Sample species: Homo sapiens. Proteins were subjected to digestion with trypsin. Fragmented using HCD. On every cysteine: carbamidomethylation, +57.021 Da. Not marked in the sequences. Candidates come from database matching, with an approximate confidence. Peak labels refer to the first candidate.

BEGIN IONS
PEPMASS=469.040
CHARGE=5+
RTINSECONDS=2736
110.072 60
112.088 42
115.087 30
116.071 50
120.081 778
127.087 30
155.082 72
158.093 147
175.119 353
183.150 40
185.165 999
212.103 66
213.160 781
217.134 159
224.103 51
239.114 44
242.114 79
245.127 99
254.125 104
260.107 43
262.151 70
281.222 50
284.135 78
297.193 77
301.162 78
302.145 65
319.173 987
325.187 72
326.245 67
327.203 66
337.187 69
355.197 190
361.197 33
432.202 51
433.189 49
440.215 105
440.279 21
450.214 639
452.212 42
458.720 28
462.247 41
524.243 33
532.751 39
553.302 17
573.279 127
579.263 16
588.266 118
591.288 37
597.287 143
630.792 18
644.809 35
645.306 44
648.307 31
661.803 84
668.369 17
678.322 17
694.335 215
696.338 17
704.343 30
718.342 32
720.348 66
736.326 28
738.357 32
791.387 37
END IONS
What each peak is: {"y1 +R": 175.119, "y2 +S": 262.151, "y3 +G": 319.173, "y4 +M": 450.214, "y5 +F": 597.287, "y6 +P": 694.335, "b2 +LV": 213.160, "b3 +L": 326.245, "y1-NH3": 158.093, "y2-NH3": 245.127, "y3-H2O": 301.162, "y3-NH3": 302.145, "y4-H2O": 432.202, "y4-NH3": 433.189, "a2": 185.165, "int(PG-CO)": 127.087, "int(PG)": 155.082, "int(PGG)": 212.103, "int(TH)": 239.114, "int(MQ)": 260.107, "int(LPGG)": 325.187, "int(PGGID)": 440.215, "imm. H": 110.072, "imm. R-NH3": 112.088, "imm. F": 120.081}
Suggested sequence: LVLPGGIDTHTHMQFPFMGSR
Reliability: fairly confident
Modifications: none
Elemental formula: C105H161N29O28S2
Monoisotopic mass: 2340.1507 Da
Explained intensity: 74%
Bonds covered: 8 of 20
Organism: Homo sapiens
Neutral mass: 2340.164 Da
Stretches of unproven order: L1-V2, P4-F15